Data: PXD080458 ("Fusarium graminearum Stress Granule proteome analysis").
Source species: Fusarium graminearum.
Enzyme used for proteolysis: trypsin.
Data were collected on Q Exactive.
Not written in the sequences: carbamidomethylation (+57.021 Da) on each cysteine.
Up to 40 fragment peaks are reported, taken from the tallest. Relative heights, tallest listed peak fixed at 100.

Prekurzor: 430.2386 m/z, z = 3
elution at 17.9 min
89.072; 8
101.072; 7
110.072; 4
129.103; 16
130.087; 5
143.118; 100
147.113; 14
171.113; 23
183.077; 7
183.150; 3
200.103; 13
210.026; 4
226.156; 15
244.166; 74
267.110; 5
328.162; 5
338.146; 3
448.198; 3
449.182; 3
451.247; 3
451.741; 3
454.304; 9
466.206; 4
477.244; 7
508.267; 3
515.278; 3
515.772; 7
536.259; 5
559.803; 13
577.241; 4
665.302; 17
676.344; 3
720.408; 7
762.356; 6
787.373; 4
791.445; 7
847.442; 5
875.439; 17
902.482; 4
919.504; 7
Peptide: AVAQQAHEPIPK
Certainty: 0.99
PTMs: none
Formula: C57H93N17O17
Precursor mass error: +0.3 ppm
Intensity explained: 79%
Bond coverage: 7 of 11
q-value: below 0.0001
Organism: Gibberella zeae
Precursor neutral mass: 1287.694 Da
Explained peaks:
101.072 immonium Q
110.072 immonium H
129.103 y1-H2O
130.087 y1-NH3
143.118 a2
147.113 y1
171.113 b2
200.103 int(AQ)
226.156 y2-H2O
244.166 y2
267.110 int(HE)
328.162 int(AQQ)
338.146 int(AHE)
451.247 y8-H2O²⁺
451.741 y8-NH3²⁺
454.304 y4
466.206 int(QAHE)
477.244 int(HEPI)
515.278 y9-H2O²⁺
515.772 y9-NH3²⁺
559.803 y10²⁺
720.408 y6
791.445 y7
902.482 y8-NH3
919.504 y8